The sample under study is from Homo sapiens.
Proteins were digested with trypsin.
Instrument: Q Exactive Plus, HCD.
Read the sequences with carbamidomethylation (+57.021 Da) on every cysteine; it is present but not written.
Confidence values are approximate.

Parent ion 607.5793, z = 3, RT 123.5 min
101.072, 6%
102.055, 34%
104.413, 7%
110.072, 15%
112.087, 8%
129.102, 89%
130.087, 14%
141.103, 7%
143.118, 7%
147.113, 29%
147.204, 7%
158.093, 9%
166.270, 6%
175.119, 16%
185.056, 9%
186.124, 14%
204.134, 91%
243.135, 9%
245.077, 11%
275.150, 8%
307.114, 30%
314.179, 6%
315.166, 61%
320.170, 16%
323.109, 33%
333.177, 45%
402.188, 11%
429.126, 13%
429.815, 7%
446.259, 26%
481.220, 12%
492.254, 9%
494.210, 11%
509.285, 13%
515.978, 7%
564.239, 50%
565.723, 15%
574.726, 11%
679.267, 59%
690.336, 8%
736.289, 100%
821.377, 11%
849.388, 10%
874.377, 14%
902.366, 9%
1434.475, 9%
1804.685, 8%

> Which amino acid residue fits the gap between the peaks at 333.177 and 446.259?
Difference 113.082, in line with leucine or isoleucine (L/I) (residue mass 113.084).

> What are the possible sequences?
RYEDDGIS(ph)DDEIEGK
Probability: 99%
Not ruled out: none

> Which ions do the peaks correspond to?
102.055 → Imm-E
112.087 → Imm-R-17
129.102 → y1-18
130.087 → y1-17
147.113 → y1
186.124 → y2-18
204.134 → y2
243.135 → int EI
245.077 → int ED
315.166 → y3-18
320.170 → b2
333.177 → y3
446.259 → y4
564.239 → b4
574.726 → b10-98(2+)
679.267 → b5
690.336 → y6
736.289 → b6
874.377 → y8-98

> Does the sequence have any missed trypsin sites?
1 left uncut: after R1.

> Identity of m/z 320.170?
At m/z 320.170 the ion is b2, which denotes the first 2 residues (RY), charge 1+.

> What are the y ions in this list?
y1, y2, y3, y4 and y6.